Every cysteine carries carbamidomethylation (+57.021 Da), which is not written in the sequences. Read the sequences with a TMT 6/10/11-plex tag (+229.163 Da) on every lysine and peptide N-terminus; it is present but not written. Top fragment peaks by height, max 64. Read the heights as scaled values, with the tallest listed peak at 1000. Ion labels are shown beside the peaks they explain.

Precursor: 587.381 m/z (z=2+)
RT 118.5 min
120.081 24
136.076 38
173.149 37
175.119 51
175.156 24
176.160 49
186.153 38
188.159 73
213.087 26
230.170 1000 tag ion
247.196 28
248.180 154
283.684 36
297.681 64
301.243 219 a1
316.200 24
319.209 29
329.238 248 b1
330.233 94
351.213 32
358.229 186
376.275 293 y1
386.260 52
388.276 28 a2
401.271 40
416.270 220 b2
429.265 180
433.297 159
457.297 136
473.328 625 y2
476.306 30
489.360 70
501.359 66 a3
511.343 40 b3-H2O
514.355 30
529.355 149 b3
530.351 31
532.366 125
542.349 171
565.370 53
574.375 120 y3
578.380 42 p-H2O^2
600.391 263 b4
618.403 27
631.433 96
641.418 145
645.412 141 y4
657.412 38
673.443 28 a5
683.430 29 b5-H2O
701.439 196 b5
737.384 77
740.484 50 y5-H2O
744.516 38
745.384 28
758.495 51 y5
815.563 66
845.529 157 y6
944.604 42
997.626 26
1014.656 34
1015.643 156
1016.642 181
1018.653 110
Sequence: VSIATPK
Assignment confidence: 90%
Matched intensity: 56%
Bonds covered: 6 of 6
Species: Homo sapiens
Measured neutral mass: 1172.747 Da

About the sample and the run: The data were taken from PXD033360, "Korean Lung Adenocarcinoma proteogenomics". Taxon: Homo sapiens. Conditions of this sample: material: lung tissue; clinical group: never-smoker lung adenocarcinoma without EGFR or ALK alteration; extract: tryptic peptides, high-pH reversed-phase fraction, global proteome; fraction: 19. The sample was digested using trypsin. The spectra come from Q Exactive, and fragmentation was by HCD.